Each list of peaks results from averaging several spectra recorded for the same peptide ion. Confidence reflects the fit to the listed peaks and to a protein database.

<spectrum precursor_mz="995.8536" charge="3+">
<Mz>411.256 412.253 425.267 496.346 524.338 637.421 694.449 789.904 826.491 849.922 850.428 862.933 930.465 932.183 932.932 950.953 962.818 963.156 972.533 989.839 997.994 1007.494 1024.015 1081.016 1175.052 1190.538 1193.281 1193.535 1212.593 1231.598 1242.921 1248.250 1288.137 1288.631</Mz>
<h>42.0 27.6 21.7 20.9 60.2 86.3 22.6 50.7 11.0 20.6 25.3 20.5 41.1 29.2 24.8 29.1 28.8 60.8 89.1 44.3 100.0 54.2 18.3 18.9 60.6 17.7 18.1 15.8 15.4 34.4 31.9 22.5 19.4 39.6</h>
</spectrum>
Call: VPTIILGMDVSHGSPGHSDIPSVAAVVSSR
Posterior probability: 90%
Other candidates: none close
Calculated monoisotopic mass: 2984.5390 Da
Explained intensity: 71%
Cleavages seen: 11 of 29
Residues the ladder does not order: P2-I4, D9-S11, H12-S14, P15-H17, S18-D19, P21-R30
Assignments: 972.533 is y(10), 789.904 is y(16)++, 930.465 is y(19)++, 1081.016 is y(22)++, 1175.052 is y(24)++, 1231.598 is y(25)++, 1288.137 is y(26)++, 962.818 is y(29)+++, 411.256 is b(4), 524.338 is b(5), 637.421 is b(6), 694.449 is b(7), 849.922 is b(17)++, 950.953 is b(19)++, 1007.494 is b(20)++, 496.346 is a(5), 989.839 is parent-H2O+++, 425.267 is PTII internal, 850.428 is b(17)++ isotope, 963.156 is y(29)+++ isotope, 1288.631 is y(26)++ isotope

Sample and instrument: The biological source of the sample is Zea mays. Precursor fragmentation: CID.